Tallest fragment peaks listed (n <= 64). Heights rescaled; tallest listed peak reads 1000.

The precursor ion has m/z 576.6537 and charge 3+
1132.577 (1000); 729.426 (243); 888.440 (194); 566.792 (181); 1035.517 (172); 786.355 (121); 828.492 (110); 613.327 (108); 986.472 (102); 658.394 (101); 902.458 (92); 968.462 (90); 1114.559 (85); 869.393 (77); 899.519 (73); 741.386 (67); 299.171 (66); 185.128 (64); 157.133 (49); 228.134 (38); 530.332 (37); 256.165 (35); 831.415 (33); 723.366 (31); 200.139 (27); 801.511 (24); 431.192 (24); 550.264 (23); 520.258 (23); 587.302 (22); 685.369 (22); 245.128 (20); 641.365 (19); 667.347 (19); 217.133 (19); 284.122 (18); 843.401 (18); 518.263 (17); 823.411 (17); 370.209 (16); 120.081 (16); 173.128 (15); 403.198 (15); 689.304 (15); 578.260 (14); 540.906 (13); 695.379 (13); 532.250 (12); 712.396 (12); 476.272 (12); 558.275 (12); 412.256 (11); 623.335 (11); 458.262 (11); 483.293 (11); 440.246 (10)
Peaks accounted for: 476.272 (y4) | 613.327 (y5 +H) | 741.386 (y6 +Q) | 1035.517 (y8 +FF) | 518.263 (y8 2+) | 1132.577 (y9 +P) | 566.792 (y9 2+) | 623.335 (y10 2+ +L) | 185.128 (b2 +LA) | 256.165 (b3 +A) | 483.293 (b5 +LN) | 458.262 (y4-H2O) | 723.366 (y6-H2O) | 1114.559 (y9-H2O) | 558.275 (y9-NH3 2+) | 157.133 (a2) | 200.139 (internal LN-CO) | 217.133 (internal PF-CO) | 228.134 (internal LN) | 245.128 (internal PF) | 299.171 (internal ALN) | 370.209 (internal AALN) | 412.256 (internal ALNL) | 520.258 (internal PFFQ) | 786.355 (internal PFFQHE) | 120.081 (imm. F)
Best hit: LAALNLPFFQHETVK
P(correct): 0.99
Other candidates: n/a
Modified residues: none | Elemental formula: C82H126N20O21 | Calculated mass: 1726.9406 Da | Matched intensity: 60% | Bond coverage: 8 of 14 | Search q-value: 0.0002 | Source protein: MI domain-containing protein (PPAR00522_LOCUS18291, A0A7S0VHJ9) | Observed mass: 1726.939 Da | Residues whose order the peaks leave open: L1-A2, L4-N5, E12-K15

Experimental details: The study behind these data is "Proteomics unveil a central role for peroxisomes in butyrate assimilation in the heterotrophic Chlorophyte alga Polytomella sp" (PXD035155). In terms of species, the sample is from Polytomella sp. SAG 198.80. Proteins were cut into peptides with trypsin. Data acquired on Q Exactive HF.